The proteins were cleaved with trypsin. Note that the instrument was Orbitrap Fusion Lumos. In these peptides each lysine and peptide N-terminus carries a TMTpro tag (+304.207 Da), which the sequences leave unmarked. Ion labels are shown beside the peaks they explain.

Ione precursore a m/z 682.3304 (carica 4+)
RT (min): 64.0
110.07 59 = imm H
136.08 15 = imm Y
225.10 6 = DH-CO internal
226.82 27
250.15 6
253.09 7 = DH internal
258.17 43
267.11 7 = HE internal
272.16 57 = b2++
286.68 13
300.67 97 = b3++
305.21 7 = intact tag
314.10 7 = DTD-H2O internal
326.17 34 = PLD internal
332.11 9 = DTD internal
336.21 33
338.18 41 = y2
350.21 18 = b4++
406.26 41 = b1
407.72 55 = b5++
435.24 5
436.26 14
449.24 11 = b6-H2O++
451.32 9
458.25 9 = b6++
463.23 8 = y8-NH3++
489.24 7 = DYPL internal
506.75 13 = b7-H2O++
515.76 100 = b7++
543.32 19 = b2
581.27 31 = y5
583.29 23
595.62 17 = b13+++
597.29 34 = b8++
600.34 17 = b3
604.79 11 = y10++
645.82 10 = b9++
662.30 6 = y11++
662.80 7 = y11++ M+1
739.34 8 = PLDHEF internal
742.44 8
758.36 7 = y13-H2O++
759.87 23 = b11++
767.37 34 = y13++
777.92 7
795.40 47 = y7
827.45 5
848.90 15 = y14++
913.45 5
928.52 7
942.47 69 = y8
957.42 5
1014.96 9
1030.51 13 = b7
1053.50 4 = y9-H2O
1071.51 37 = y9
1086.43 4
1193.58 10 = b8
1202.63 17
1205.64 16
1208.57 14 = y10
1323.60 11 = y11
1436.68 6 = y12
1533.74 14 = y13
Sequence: THGVDTDYPLDHEFITGGEYR
Reliability: confident
Runners-up: none
Formula: C115[13C]7H177N29[15N]2O40 | Bonds covered: 16 of 20 | Precursor neutral mass: 2725.292 Da | Residues whose order the peaks leave open: I15-T16, G17-E19, Y20-R21